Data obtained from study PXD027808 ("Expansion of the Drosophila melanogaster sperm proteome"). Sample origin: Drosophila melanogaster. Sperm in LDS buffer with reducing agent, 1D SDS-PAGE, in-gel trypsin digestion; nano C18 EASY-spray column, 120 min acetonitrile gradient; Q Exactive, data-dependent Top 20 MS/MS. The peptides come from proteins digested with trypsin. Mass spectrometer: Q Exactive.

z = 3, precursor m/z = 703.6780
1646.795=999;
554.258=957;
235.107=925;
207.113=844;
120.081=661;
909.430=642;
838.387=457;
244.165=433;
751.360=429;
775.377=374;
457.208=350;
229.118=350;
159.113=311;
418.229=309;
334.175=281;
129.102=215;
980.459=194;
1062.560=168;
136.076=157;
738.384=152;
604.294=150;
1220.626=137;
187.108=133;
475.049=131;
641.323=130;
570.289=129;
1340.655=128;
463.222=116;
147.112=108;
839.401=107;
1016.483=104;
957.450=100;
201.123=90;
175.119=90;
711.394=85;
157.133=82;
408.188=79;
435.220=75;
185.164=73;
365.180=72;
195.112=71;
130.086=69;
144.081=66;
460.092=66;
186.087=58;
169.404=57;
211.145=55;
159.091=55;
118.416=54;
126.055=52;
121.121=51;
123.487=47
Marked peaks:
mz,ion
120.081,F immonium
129.102,y1-H2O
130.086,y1-NH3
147.112,y1
195.112,internal PP
201.123,internal VE-CO
207.113,a2
229.118,internal VE
235.107,b2
244.165,y2
334.175,b3
418.229,y4
435.220,a4
457.208,internal PPFD
463.222,b4
554.258,internal PPPFD
570.289,internal PPFDL
604.294,y6
641.323,internal PPFDLA
751.360,y7
775.377,y15++
838.387,y8
909.430,y9
980.459,y10
1340.655,b13-H2O
1646.795,y16
Leading candidate: SFVEPPPFDLAASFADSSPK
Certainty: 0.99
Modifications: none
Formula: C98H141N21O31
Precursor error: +0.9 ppm
Explained intensity: 79%
Source protein: Dynein, axonemal, heavy chain 3, isoform D (Dnah3, Q9VZ77)
Residues: 3749-3768
Protein's organism: Drosophila melanogaster
Measured neutral mass: 2108.012 Da
Residues the ladder does not order: S1-F2, P6-L10, A15-D16